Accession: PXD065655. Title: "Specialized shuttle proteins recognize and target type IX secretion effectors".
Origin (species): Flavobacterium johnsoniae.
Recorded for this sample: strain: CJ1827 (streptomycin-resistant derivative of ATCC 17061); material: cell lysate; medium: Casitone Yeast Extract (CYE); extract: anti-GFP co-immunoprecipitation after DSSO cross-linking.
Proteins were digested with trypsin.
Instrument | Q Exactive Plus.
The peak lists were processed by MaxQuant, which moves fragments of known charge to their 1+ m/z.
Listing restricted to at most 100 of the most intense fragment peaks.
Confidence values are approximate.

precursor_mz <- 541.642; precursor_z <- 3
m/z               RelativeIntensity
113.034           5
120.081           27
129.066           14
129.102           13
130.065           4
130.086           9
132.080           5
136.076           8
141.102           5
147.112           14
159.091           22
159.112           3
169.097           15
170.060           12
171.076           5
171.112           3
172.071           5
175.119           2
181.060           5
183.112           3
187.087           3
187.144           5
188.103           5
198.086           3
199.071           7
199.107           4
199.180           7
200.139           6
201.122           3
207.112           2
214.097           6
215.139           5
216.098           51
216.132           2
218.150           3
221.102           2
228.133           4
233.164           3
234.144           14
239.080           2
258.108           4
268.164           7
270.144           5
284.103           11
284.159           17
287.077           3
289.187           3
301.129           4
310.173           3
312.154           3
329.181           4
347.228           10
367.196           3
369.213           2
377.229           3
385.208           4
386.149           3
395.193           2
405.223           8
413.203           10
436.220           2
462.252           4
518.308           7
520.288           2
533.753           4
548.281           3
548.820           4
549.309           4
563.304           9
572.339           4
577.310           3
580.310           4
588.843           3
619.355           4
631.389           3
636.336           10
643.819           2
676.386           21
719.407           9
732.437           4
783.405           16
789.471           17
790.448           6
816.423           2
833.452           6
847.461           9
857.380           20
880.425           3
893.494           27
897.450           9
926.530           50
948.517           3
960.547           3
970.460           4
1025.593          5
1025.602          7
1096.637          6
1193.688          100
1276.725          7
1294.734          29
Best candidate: TNITPAVHIITDLSK
Estimated confidence: 99%
Competing matches: none found
Molecular formula: C72H123N19O23; Calculated monoisotopic mass: 1621.9039 Da; Explained intensity: 57%; Source protein: Copper-binding protein MbnP-like domain-containing protein (SAMN05444388_102587, A0A1M5JL08); Taxon: Flavobacterium johnsoniae; Stretches of unproven order: T1-N2
Peak labels:
ion	m/z
y1-H2O	129.102
y1-NH3	130.086
int PA-CO	141.102
y1	147.112
int PA	169.097
int AV	171.112
int LS-H2O	183.112
int IT-CO	187.144
a2	188.103
b2-H2O	198.086
b2-NH3	199.071
int TP	199.107
int NI-CO	200.139
int LS	201.122
int IT	215.139
b2	216.098
y2-H2O	216.132
int NI	228.133
y2	234.144
int PAV	268.164
int TPA	270.144
b3-NH3	312.154
b3	329.181
y3	347.228
int TPAV	369.213
int PAVH	405.223
b4-NH3	413.203
y4	462.252
int PAVHI	518.308
y10(2+)	548.820
y5	563.304
b6-H2O	580.310
int PAVHII	631.389
y6	676.386
y7	789.471
y8	926.530
y9	1025.602
y10	1096.637
y11	1193.688
y12-H2O	1276.725
y12	1294.734